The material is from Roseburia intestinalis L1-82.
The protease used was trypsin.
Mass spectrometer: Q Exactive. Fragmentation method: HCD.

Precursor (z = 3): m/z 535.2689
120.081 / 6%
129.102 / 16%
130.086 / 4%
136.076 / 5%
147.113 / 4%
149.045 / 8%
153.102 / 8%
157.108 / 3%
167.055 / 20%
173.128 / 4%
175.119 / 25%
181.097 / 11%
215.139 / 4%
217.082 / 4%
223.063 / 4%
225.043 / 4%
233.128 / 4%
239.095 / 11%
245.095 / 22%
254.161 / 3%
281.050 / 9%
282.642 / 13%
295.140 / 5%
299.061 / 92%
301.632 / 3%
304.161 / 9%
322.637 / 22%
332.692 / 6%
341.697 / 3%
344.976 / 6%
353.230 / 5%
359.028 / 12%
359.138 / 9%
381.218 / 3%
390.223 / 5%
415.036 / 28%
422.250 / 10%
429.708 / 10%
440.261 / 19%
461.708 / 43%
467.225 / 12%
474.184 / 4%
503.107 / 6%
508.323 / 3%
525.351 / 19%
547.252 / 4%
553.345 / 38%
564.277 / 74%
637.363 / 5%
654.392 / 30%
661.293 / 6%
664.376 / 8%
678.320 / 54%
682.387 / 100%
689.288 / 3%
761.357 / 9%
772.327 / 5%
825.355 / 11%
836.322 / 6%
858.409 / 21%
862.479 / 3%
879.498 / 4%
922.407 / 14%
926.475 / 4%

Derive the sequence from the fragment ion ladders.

Converting the precursor at m/z 535.2689 (3+) to neutral mass gives 1602.785 Da.

The y ladder begins at 19.018 (water plus a proton) and is read from the C-terminus:
y1 175.119: +156.101 = R
y2 304.161: +129.042 = E
y3 467.225: +163.064 = Y
y4 564.277: +97.052 = P
y5 678.320: +114.043 = N
y6 825.355: +147.035 = M(+15.99)
y7 922.407: +97.052 = P
Gap between the last y ion and the whole peptide (MH+): 681.39 = a stretch that the mass alone does not identify

Beginning at a proton (1.007), read the b ions from the N-terminus:
b2 254.161: +253.154 = a gap that could be P + R
b3 353.230: +99.069 = V
b4 440.261: +87.031 = S
b5 553.345: +113.084 = L/I
b6 682.387: +129.042 = E
b8 926.475: +244.088 = a gap that could be D + E, or M(+15.99) + P

What the steps support is [gap 253.154]VSLEPM[+15.9949]NPYER; they leave the rest open. Leu and Ile weigh the same, so both are written L.

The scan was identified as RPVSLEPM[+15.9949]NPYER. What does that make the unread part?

253.154 Da is RP, whose residues add up to 253.154.
The peptide's calculated mass is 1602.782 Da.

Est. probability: 0.99
Explained peaks: 136.076 (imm Y); 157.108 (y1-H2O); 175.119 (y1); 245.095 (int. PM[+15.9949]); 254.161 (b2); 282.642 (y4^2+); 304.161 (y2); 332.692 (b6-H2O^2+); 341.697 (b6^2+); 353.230 (b3); 359.138 (int. PM[+15.9949]N); 381.218 (b7-H2O^2+); 390.223 (b7^2+); 422.250 (b4-H2O); 429.708 (y7-CH4SO^2+); 440.261 (b4); 461.708 (y7^2+); 467.225 (y3); 525.351 (a5); 547.252 (y4-NH3); 553.345 (b5); 564.277 (y4); 654.392 (a6); 661.293 (y5-NH3); 664.376 (b6-H2O); 678.320 (y5); 682.387 (b6); 761.357 (y6-CH4SO); 825.355 (y6); 858.409 (y7-CH4SO); 862.479 (b8-CH4SO); 922.407 (y7); 926.475 (b8)